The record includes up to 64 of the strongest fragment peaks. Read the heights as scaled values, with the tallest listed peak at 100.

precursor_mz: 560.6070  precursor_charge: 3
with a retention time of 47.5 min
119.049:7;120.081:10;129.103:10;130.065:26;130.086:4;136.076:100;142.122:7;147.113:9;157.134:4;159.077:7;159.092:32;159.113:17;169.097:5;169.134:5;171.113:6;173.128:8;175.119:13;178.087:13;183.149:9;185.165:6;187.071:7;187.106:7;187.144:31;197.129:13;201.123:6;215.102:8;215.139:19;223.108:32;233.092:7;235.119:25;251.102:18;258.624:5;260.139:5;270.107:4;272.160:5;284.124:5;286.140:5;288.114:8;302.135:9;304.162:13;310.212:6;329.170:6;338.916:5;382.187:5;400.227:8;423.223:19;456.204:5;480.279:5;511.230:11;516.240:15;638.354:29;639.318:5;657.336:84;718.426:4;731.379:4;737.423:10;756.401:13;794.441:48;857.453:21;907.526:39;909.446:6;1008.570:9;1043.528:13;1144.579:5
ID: YSVDATWTVPHFEK
Match confidence: 0.99
Other contenders: none found
Chemical formula: C79H110N18O23; Monoisotopic mass: 1678.7991 Da; Precursor mass error: +0.0 ppm; Bond coverage: 8 of 13; From protein: Spermatogenesis-associated protein 20-like TRX domain-containing protein (FRAAL6208, Q0RCJ3); Protein's organism: Frankia alni; Observed mass: 1678.799 Da; Order not fixed by the main ion series: Y1-S2, V3-A5, P10-H11, F12-E13
Peak assignments:
147.113 → y1
423.223 → y3
657.336 → y5
329.170 → y5(2+)
756.401 → y6
857.453 → y7
1043.528 → y8
1144.579 → y9
251.102 → b2
129.103 → y1-18
130.086 → y1-17
639.318 → y5-18
233.092 → b2-18
223.108 → a2
159.077 → int DA-28
159.113 → int SV-28
169.097 → int SV-18
169.134 → int VP-28
173.128 → int TV-28
187.071 → int DA
187.106 → int SV
197.129 → int VP
201.123 → int TV
215.102 → int VD
235.119 → int PH
284.124 → int SVD-18
286.140 → int VDA
302.135 → int SVD
382.187 → int PHF
511.230 → int PHFE
120.081 → immonium F
136.076 → immonium Y
159.092 → immonium W

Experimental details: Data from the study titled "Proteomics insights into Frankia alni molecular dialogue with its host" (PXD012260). Sample origin: Frankia alni ACN14a. Sample details: strain: ACN14a. The sample was digested using trypsin. The instrument in this experiment was Q Exactive.